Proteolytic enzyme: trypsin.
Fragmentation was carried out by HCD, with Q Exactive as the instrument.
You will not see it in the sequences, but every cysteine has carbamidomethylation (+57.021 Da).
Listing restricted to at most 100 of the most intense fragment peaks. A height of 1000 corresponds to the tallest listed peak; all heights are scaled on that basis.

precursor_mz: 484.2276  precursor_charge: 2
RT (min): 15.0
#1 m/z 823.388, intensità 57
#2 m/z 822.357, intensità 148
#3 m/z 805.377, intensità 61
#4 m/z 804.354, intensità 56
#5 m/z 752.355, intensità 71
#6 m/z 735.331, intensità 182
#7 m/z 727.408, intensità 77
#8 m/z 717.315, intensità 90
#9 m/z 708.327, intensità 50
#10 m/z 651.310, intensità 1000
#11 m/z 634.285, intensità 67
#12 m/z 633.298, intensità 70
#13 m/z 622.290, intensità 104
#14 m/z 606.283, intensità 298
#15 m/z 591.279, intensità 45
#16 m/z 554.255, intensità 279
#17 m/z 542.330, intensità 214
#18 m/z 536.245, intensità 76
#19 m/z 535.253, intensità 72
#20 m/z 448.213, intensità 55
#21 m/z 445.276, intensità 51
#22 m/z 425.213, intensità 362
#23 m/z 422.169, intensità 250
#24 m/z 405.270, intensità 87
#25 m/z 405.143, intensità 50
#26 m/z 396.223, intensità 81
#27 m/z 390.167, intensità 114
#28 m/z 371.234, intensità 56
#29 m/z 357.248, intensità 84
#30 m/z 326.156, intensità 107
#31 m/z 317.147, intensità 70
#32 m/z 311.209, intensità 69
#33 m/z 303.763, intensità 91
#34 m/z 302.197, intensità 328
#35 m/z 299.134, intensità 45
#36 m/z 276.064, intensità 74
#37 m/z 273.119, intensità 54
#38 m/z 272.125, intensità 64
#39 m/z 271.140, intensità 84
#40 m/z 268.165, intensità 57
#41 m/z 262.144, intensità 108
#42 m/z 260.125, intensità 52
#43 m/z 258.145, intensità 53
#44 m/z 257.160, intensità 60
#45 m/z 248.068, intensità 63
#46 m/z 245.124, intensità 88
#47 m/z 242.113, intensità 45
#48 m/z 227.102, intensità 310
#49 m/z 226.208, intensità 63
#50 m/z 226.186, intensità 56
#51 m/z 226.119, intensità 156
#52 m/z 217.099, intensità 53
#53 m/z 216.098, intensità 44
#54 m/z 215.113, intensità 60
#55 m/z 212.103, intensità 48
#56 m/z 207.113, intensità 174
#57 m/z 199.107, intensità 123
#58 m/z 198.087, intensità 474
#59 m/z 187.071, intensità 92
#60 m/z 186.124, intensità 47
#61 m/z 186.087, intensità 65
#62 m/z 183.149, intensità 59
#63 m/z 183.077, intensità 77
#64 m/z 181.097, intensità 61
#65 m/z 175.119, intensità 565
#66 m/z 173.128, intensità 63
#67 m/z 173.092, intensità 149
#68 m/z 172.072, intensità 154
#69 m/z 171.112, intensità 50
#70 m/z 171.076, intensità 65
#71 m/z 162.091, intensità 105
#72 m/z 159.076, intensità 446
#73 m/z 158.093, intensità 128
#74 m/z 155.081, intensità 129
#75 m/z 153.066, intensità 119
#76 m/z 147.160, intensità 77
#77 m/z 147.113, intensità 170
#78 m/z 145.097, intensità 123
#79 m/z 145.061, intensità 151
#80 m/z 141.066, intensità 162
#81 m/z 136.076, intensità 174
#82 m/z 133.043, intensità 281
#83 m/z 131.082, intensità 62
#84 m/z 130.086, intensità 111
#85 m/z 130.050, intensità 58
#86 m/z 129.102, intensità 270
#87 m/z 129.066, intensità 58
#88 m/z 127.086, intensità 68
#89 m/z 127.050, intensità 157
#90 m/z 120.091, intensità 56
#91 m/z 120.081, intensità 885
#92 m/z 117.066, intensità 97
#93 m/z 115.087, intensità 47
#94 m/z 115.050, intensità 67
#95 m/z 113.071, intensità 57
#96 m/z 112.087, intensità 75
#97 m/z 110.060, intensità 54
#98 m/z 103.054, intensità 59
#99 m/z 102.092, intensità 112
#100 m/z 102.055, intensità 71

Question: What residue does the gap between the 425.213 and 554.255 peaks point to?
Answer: The match is glutamate (E): gap 129.042, residue mass 129.043.

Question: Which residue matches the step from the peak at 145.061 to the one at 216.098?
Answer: A difference of 71.037 is observed; it matches alanine (A), residue mass 71.037.

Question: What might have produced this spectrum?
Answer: GSATPEYSR - 0.99

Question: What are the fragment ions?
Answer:
651.31  y_5
175.12  y_1
198.09  b_3-H2O
425.21  y_3
554.26  y_4
735.33  y_6-NH3
136.08  Imm-Y
127.05  b_2-H2O
145.06  b_2
158.09  y_1-NH3
390.17  int PEY
326.16  y_5++
117.07  a_2
245.12  y_2-NH3
536.25  y_4-H2O
112.09  Imm-R-NH3
752.36  y_6
102.06  Imm-E
317.15  b_4
633.30  y_5-H2O
634.29  y_5-NH3
805.38  y_7-H2O
823.39  y_7
260.13  int SAT
242.11  int SAT-H2O
299.13  b_4-H2O
216.10  b_3

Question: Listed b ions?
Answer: b2, b3 and b4.

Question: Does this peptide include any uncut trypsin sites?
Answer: Zero missed sites.